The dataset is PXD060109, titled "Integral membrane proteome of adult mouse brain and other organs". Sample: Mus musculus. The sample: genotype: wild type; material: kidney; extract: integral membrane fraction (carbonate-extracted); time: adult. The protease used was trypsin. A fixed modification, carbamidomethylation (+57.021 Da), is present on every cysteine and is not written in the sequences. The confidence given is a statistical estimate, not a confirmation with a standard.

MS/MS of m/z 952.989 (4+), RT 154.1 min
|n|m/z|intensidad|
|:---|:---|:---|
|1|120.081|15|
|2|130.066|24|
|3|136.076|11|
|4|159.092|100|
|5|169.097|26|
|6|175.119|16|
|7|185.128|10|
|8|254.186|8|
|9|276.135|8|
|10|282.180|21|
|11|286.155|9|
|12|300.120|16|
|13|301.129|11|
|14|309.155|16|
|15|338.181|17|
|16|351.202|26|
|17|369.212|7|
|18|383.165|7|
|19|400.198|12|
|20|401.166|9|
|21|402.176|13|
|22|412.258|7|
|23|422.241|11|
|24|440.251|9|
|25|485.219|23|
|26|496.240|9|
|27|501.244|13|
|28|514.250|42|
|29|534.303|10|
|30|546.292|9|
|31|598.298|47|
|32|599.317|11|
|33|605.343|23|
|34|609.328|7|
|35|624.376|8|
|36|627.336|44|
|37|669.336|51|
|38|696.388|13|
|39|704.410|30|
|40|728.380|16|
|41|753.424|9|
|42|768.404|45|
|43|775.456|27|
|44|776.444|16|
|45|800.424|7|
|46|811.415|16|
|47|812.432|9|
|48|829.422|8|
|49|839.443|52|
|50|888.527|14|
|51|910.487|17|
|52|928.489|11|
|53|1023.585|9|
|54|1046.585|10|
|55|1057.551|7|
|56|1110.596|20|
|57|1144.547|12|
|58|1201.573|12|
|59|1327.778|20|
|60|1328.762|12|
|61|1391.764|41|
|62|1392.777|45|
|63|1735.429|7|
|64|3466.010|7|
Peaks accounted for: 175.119: y1 +R | 338.181: y2 +Y | 485.219: y3 +M[Oxidation] | 598.298: y4 +L | 669.336: y5 +A | 768.404: y6 +V | 839.443: y7 +A | 1110.596: y10 +SAL | 1391.764: y13 +PAI | 696.388: y13²⁺ | 300.120: b3 +PSD | 401.166: b4 +T | 514.250: b5 +L | 627.336: b6 +I | 728.380: b7 +T | 829.422: b8 +T | 928.489: b9 +V | 534.303: y4-CH4SO | 605.343: y5-CH4SO | 704.410: y6-CH4SO | 888.527: y8-CH4SO | 1327.778: y13-CH4SO | 496.240: b5-H2O | 609.328: b6-H2O | 811.415: b8-H2O | 910.487: b9-H2O | 169.097: int. PA | 185.128: int. AI | 282.180: int. IPA | 286.155: int. WV | 301.129: int. NW | 369.212: int. PAIS | 400.198: int. NWV | 402.176: int. WTN | 440.251: int. PAISA | 501.244: int. TNWV | 136.076: immonium Y | 159.092: immonium W | 1392.777: y13 iso1
Proposed sequence: PSDTLITTVESNSSWWTNWVIPAISALAVALM[Oxidation]YR
Confidence: very high, 99%
Chemical formula: C174H266N42O52S
Explained intensity: 75%
Source protein: Cytochrome b5 (Cyb5a, P56395)
Taxon: Mus musculus
Precursor neutral mass: 3807.927 Da
Order not shown by the fragments: P1-D3, E10-I21, P22-I24, S25-L27